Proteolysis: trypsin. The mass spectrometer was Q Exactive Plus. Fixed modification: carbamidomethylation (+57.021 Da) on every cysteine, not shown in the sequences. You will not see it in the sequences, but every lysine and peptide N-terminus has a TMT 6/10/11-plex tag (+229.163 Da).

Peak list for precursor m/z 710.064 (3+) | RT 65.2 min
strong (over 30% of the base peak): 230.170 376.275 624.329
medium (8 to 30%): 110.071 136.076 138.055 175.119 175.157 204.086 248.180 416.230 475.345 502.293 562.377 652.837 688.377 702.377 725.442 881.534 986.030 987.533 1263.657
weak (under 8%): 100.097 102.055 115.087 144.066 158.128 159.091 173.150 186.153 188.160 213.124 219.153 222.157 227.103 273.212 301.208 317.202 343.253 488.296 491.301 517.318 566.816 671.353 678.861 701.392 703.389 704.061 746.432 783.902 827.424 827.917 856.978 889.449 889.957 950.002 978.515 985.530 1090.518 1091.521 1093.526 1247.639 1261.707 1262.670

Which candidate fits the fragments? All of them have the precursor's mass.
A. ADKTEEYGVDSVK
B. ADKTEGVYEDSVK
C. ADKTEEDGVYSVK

Option C, ADKTEEDGVYSVK. b and y ions matched in the spectrum: 10 for A, 9 for B and 16 for C.

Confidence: 99%
Peak labels:
376.28	y1
475.35	y2
562.38	y3
725.44	y4
881.53	y6
856.98	y11++
301.21	b1
416.23	b2
502.29	b5++
566.82	b6++
1247.64	b7
624.33	b7++
652.84	b8++
702.38	b9++
783.90	b10++
827.42	b11++
273.21	a1
704.06	precursor-H2O+++
102.06	immonium E
136.08	immonium Y
230.17	tag ion